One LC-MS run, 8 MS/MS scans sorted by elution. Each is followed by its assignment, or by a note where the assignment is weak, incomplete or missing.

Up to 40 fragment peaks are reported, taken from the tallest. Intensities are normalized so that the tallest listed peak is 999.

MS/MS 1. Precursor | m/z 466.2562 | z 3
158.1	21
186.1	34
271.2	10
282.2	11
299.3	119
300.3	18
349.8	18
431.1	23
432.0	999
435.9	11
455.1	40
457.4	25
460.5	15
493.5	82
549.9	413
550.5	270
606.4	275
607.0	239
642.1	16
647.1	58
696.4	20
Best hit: NAIIN[Deamidated]GDLKPGQR
Chance of being right: 95%
Modifications: deamidation on N5
Precursor error: -0.2 ppm
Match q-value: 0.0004
Ion assignments: b2 (186.1) | b3 (299.3) | y4 (457.4) | y9++ (493.5) | y10++ (549.9) | y11++ (606.4)

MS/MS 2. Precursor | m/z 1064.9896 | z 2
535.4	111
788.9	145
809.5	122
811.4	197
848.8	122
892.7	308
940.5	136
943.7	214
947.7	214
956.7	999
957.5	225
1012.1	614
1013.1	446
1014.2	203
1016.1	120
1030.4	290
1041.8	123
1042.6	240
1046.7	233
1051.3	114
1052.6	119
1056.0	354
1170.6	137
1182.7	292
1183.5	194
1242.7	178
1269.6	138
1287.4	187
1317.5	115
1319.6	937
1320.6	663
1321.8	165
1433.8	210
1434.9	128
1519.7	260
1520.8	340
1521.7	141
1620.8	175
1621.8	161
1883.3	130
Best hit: TDKYTSIHIEEFEC[Carbamidomethyl]EAR picked at isotope +1
Chance of being right: 99%
Modifications: carbamidomethylation on C14
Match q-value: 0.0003
Ion assignments: y4 (535.4) | b7 (809.5) | y6 (811.4) | y14++ (892.7) | y7 (940.5) | y15-H2O++ (947.7) | y15++ (956.7) | b9-NH3 (1042.6) | b10-H2O (1170.6) | y9 (1182.7) | y9 isotope (1183.5) | y10 (1319.6) | y10 isotope (1320.6) | y12 (1519.7) | y13 (1620.8) | y13 isotope (1621.8)

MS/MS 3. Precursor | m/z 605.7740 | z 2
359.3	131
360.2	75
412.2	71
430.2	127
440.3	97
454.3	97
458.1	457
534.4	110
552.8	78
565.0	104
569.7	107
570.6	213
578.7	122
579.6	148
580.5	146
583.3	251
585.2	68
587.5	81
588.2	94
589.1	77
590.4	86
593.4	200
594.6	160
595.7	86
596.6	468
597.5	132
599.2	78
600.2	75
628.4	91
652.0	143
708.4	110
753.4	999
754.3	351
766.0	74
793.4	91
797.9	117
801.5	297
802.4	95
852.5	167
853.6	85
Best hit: N[Deamidated]GDAVGLEC[Carbamidomethyl]FK
Chance of being right: 65%
Runners-up: something else (35%)
Ion assignments: b4 (359.3) | a5 (430.2) | b5-H2O (440.3) | y3 (454.3) | b5 (458.1) | y4 (583.3) | parent-H2O++ (596.6) | b7 (628.4) | y6 (753.4) | y6 isotope (754.3) | y7 (852.5) | y7 isotope (853.6)

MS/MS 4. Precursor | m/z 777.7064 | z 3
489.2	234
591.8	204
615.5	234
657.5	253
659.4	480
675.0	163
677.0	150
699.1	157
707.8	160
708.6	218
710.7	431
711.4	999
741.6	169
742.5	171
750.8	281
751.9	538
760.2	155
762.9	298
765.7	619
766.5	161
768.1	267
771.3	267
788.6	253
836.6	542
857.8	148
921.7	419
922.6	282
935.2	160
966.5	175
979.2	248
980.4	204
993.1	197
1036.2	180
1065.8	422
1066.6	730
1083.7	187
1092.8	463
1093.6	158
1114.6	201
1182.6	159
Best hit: MTDHLNEELVMTQEGLDNLK picked at isotope +1
Chance of being right: 99%
Modifications: none
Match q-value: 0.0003
Ion assignments: y4 (489.2) | b10++ (591.8) | b11++ (657.5) | y6 (659.4) | b12-H2O++ (699.1) | b12++ (707.8) | b13-H2O++ (762.9) | y7 (788.6) | b14++ (836.6) | b16++ (921.7) | b17++ (979.2) | b18++ (1036.2) | b9 or b19-H2O++ (1083.7) | b19++ (1092.8) | b10 (1182.6)

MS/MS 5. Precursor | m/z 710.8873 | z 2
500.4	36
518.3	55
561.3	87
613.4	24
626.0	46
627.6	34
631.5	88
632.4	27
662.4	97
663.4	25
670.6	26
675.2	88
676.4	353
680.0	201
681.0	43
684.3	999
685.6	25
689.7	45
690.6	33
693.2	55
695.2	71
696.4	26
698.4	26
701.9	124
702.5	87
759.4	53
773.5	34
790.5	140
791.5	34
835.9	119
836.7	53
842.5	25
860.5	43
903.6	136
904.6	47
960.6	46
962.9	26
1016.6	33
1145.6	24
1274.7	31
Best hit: GISFLIQTN[Deamidated]GIEK
Chance of being right: 95%
Modifications: deamidation on N9
Precursor error: -0.6 ppm
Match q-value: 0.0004
Ion assignments: b5-H2O (500.4) | b5 (518.3) | y5 (561.3) | b6-H2O (613.4) | y11++ (626.0) | b6 (631.5) | b6 isotope (632.4) | y6 (662.4) | y6 isotope (663.4) | parent-H2O++ (701.9) | b7 (759.4) | y7-NH3 (773.5) | y7 (790.5) | y7 isotope (791.5) | b8-H2O (842.5) | b8 (860.5) | y8 (903.6) | y8 isotope (904.6) | y9 (1016.6) | b12 (1274.7)

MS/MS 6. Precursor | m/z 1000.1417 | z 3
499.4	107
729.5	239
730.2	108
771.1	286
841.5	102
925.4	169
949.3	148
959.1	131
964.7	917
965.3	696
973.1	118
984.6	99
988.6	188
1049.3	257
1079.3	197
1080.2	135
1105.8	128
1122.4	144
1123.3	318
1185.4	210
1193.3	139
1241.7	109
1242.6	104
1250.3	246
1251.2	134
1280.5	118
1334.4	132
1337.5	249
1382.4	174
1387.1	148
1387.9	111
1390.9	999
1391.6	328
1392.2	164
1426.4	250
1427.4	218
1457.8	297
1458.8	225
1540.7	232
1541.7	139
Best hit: HFNC[Carbamidomethyl]DPNVAWGEIPQMLFNNNPAIAK picked at isotope +1
Chance of being right: 95%
Modifications: carbamidomethylation on C4
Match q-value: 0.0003
Ion assignments: y5 (499.4) | y13++ (729.5) | b13++ or b6 (771.1) | y8 (841.5) | b16++ (949.3) | b8 (984.6) | y9 (988.6) | b18++ (1079.3) | b20++ (1193.3) | b21++ (1250.3) | b11-H2O (1280.5) | b23++ (1334.4) | b24++ (1390.9) | b25++ (1426.4) | y13 (1457.8) | y13 isotope (1458.8) | b13 (1540.7) | b13 isotope (1541.7)

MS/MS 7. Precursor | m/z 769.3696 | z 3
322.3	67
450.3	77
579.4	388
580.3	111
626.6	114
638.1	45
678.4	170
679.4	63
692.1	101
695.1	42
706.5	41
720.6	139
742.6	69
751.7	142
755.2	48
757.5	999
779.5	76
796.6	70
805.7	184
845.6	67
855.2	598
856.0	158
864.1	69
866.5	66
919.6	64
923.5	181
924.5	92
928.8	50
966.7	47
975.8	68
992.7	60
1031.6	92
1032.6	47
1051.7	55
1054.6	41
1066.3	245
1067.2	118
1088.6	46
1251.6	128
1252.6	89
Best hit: GQGLGLNDYLGYMGSTVEQFR picked at isotope +1
Chance of being right: 99%
Modifications: none
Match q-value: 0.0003
Ion assignments: y2 (322.3) | y3 (450.3) | y4 (579.4) | y4 isotope (580.3) | b12++ (626.6) | y11++ (638.1) | y5 (678.4) | y5 isotope (679.4) | b13++ (692.1) | b14++ (720.6) | y6 (779.5) | b16-H2O++ (805.7) | b17-H2O++ (855.2) | b17++ (864.1) | y7 (866.5) | b18-H2O++ (919.6) | y8 (923.5) | y8 isotope (924.5) | b18++ (928.8) | y17++ (975.8) | b19++ (992.7) | b10 (1031.6) | b10 isotope (1032.6) | y19-H2O++ (1051.7) | y9 (1054.6) | b20++ (1066.3) | b11 (1088.6) | b12 (1251.6) | b12 isotope (1252.6)

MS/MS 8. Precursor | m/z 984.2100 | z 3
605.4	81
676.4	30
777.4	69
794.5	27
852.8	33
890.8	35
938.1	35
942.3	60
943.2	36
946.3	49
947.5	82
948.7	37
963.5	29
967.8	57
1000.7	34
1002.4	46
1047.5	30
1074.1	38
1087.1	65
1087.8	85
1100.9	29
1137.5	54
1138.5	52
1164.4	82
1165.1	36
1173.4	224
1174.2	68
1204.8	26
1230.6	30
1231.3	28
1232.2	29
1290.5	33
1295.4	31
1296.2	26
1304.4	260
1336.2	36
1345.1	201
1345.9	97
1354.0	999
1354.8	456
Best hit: ALGNIHVTAIGSATAALLAEQGITADFVPK picked at isotope +1
Chance of being right: 90%
Modifications: none
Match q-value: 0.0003
Ion assignments: y5 (605.4) | y6 (676.4) | y7 (777.4) | b20++ (938.1) | y9 (947.5) | y9 isotope (948.7) | b11 (1047.5) | b23++ (1087.1) | b25-H2O++ or y24-NH3++ (1164.4) | b25++ (1173.4) | y11 (1204.8) | b26++ (1230.6) | b27++ (1304.4) | b28++ (1354.0)

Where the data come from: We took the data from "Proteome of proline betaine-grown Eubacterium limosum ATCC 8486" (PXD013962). The analysed material came from Eubacterium limosum. The study asks which enzymes let the human gut acetogen Eubacterium limosum demethylate proline betaine to N-methyl proline. Cells grown on defined medium with proline betaine were profiled by proteomics, and the proteomes were compared with lactate-grown cells to find the proline betaine:tetrahydrofolate methyltransferase system. Recorded for this sample: strain: ATCC 8486; material: cells; medium: defined medium with 50 mM proline betaine; treatment: growth substrate proline betaine. Digestion was done with trypsin. Acquisition was done on Orbitrap Fusion. Expect fragment mass errors of up to 0.5 m/z.